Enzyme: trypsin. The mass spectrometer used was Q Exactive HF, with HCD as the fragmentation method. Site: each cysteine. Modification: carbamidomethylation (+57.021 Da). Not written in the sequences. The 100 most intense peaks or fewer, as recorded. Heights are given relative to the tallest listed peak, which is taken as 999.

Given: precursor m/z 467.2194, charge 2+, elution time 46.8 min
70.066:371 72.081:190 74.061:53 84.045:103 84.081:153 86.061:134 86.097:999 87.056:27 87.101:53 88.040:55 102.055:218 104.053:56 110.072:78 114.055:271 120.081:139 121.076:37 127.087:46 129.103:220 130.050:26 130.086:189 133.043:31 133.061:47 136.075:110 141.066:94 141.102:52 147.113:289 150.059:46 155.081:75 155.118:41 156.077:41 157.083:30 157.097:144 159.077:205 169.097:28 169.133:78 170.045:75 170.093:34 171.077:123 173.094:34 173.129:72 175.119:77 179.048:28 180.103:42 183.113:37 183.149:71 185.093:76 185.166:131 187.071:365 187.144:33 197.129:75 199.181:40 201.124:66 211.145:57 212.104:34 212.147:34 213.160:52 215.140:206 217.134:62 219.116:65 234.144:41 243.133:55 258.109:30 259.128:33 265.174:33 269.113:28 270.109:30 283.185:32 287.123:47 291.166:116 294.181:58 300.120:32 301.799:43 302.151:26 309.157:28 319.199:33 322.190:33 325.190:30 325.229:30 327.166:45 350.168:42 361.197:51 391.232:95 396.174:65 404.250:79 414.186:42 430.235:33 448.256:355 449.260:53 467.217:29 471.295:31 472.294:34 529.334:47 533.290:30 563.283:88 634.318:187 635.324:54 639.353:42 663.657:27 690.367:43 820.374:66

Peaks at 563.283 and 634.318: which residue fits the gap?
It works out to 71.035, which fits alanine (A) (residue mass 71.037).

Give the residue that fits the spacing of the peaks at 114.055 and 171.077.
For a gap of 57.022, the match is glycine (G), with residue mass 57.021.

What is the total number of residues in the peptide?
Length: 9 residues.

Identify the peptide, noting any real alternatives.
[Acetyl]-AGEADGPFK (confidence 99%)

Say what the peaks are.
70.066 P immonium, 448.256 y4, 147.113 y1, 114.055 b1, 129.103 y1-H2O, 102.055 E immonium, 130.086 y1-NH3, 634.318 y6, 84.081 K-NH3 immonium, 120.081 F immonium, 86.061 a1, 171.077 b2, 84.045 E-H2O immonium, 391.232 y3, 563.283 y5, 294.181 y2, 88.040 D immonium, 635.324 y6 iso1, 449.260 y4 iso1, 300.120 b3, 258.109 internal GEA, 270.109 internal DGP, 467.217 prec^2+, 302.151 internal GPF

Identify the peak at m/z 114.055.
For m/z 114.055, the assignment is b1: the first residue (A), charge 1+.

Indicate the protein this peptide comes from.
Mannose-P-dolichol utilization defect 1 protein (Mpdu1, Q8R0J2, Mus musculus), residues 2 to 10.

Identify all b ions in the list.
b1, b2 and b3.